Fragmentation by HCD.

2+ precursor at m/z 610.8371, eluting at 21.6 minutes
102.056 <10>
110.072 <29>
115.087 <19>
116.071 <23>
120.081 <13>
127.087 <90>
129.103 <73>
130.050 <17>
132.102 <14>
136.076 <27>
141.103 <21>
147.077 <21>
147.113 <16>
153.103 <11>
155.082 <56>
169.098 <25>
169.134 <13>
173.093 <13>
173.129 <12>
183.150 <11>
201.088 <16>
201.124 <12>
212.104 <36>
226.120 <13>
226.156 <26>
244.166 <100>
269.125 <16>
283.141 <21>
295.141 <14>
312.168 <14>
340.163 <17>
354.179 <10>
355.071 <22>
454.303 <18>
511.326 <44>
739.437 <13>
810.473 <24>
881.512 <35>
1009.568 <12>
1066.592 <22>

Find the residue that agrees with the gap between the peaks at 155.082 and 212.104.
Gap: 57.022 | Match: glycine (G) | Residue mass: 57.021

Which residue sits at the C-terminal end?
Lysine (K).

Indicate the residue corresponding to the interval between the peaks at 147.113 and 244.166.
Gap: 97.053 | Match: proline (P) | Residue mass: 97.053

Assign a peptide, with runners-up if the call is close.
- GPGGAAAEVGPLPK (confident)

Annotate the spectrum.
  244.166 y2
  127.087 a2
  129.103 y1-H2O
  155.082 b2
  511.326 y5
  212.104 b3
  881.512 y9
  226.156 y2-H2O
  810.473 y8
  1066.592 y12
  283.141 int(PGGA)
  454.303 y4
  340.163 b5
  147.113 y1
  269.125 b4
  201.088 int(AE)
  312.168 a5
  173.093 int(AE-CO)
  739.437 y7
  1009.568 y11
  102.056 immonium E
  354.179 int(PGGAA)

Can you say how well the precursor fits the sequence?
Using the theoretical m/z of 610.8353, one obtains an error of +2.9 ppm.

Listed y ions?
y1, y2, y4, y5, y7, y8, y9, y11 and y12.

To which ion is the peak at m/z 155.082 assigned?
The annotation at m/z 155.082 is b2, which stands for the first 2 residues (GP), charge 1+.

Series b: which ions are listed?
b2, b3, b4 and b5.